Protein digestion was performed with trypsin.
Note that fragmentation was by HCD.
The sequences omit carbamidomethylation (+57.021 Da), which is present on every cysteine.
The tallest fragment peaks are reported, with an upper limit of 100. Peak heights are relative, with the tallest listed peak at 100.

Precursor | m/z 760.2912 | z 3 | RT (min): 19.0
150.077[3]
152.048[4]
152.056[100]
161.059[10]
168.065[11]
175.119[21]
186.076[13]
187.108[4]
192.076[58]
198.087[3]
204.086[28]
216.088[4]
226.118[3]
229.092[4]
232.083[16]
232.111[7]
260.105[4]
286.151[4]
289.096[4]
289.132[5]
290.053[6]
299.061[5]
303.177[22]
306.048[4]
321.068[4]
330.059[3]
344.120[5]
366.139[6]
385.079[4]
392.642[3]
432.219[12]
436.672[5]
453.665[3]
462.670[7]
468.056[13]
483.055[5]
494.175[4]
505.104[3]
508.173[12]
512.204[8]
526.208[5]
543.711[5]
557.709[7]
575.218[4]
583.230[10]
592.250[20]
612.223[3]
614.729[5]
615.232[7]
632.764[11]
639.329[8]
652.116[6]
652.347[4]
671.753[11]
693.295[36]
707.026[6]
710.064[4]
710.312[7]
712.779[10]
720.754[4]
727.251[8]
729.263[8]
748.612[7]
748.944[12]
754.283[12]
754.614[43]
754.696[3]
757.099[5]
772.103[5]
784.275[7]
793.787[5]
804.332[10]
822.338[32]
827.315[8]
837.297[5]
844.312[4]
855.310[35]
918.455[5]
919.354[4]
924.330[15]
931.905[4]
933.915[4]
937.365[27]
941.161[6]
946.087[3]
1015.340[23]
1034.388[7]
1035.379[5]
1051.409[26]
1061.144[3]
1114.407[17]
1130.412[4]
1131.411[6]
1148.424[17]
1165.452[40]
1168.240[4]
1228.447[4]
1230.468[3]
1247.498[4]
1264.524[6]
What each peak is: 175.119 = y1 | 303.177 = y2 | 432.219 = y3 | 592.250 = y4 | 693.295 = y5 | 822.338 = y6 | 937.365 = y7 | 1051.409 = y8 | 526.208 = y8++ | 1165.452 = y9 | 583.230 = y9++ | 1264.524 = y10 | 632.764 = y10++ | 712.779 = y11++ | 289.132 = b2 | 612.223 = b4 | 727.251 = b5 | 784.275 = b6 | 392.642 = b6++ | 855.310 = b7 | 1015.340 = b8 | 508.173 = b8++ | 1114.407 = b9 | 557.709 = b9++ | 1228.447 = b10 | 614.729 = b10++ | 671.753 = b11++ | 729.263 = b12++ | 793.787 = b13++ | 844.312 = b14++ | 924.330 = b15++ | 286.151 = y2-NH3 | 575.218 = y4-NH3 | 804.332 = y6-H2O | 919.354 = y7-H2O | 1034.388 = y8-NH3 | 1148.424 = y9-NH3 | 1247.498 = y10-NH3 | 837.297 = b7-H2O | 720.754 = b12-NH3++ | 827.315 = a7 | 754.283 = precursor-H2O+++ | 754.614 = precursor-NH3+++ | 229.092 = int NN | 232.111 = int CV-CO | 260.105 = int CV | 289.096 = int GAC | 321.068 = int CC | 344.120 = int NND
Ranking:
  KCCYDGACVNNDETCEQR, probability 99%
Theoretical neutral mass: 2277.8507 Da | Intensity explained: 57% | Bonds covered: 15 of 17 | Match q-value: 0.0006